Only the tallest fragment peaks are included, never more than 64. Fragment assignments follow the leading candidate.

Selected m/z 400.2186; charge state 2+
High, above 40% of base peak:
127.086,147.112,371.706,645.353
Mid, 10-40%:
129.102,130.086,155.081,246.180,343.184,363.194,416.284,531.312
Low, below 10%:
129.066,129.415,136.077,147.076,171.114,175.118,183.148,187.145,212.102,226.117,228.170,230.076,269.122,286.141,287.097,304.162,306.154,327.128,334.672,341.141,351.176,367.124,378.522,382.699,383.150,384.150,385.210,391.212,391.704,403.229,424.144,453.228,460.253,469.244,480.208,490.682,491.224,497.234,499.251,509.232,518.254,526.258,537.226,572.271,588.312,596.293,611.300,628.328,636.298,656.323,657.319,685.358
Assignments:
127.09  a2
645.35  y6
371.71  y7^2+
147.11  y1
155.08  b2
130.09  y1-NH3
129.10  y1-H2O
531.31  y5
246.18  y2
416.28  y4
363.19  y7-NH3^2+
628.33  y6-NH3
287.10  int NDG
230.08  int ND
384.15  b4
391.70  precursor-NH3^2+
367.12  b4-NH3
327.13  int PND
286.14  int DGL
537.23  b6-NH3
497.23  int PNDGL
212.10  int PN
391.21  precursor-H2O^2+
269.12  b3
424.14  b5-NH3
636.30  b7-NH3
228.17  y2-H2O
Suggested sequence: GPNDGLVK
P(correct): 99%
Modified residues: none
Elemental formula: C34H58N10O12
Monoisotopic mass: 798.4236 Da
Mass error: -1.1 ppm
Precursor neutral mass: 798.423 Da
Order not shown by the fragments: G5-L6

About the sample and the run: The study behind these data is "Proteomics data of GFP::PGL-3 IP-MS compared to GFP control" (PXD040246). This sample is of Caenorhabditis elegans origin. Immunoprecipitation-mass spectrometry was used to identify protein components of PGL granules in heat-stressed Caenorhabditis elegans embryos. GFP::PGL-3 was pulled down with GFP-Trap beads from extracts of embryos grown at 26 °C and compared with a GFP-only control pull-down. Digest: trypsin. Instrument: Orbitrap Exploris 480 (fragmentation by HCD).